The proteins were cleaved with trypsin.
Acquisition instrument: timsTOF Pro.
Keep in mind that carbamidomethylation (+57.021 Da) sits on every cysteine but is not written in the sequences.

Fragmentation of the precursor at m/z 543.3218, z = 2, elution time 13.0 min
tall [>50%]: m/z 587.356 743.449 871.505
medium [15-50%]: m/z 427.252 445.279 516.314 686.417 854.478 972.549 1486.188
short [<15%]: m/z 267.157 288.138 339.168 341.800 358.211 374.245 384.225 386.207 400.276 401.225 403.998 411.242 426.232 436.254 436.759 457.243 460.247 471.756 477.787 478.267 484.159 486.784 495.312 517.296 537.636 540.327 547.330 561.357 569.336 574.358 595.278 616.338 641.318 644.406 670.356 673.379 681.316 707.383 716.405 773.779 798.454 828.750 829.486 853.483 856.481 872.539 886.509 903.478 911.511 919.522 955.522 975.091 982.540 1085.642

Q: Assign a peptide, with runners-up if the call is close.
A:
1. ITQGVAAAGGLK	99%

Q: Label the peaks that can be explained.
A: 374.245 [y4], 386.207 [internal TQGV], 436.254 [y10 2+], 445.279 [y5], 478.267 [y11-NH3 2+], 486.784 [y11 2+], 516.314 [y6], 587.356 [y7], 686.417 [y8], 743.449 [y9], 854.478 [y10-NH3], 871.505 [y10], 955.522 [y11-NH3], 972.549 [y11], 1085.642 [precursor]

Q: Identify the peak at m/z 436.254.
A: The peak at m/z 436.254 is the ion y10 2+, which here means the last 10 residues (QGVAAAGGLK), charge 2+.

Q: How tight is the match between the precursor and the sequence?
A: The error is +4.6 ppm, given a calculated m/z of 543.3193.

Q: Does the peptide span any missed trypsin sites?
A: No.

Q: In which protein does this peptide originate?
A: Long-chain-fatty-acid--CoA ligase (AM587_10004460, A0A0W8C2L0), residues 365 to 376; it is shared, with other genes numbering 4.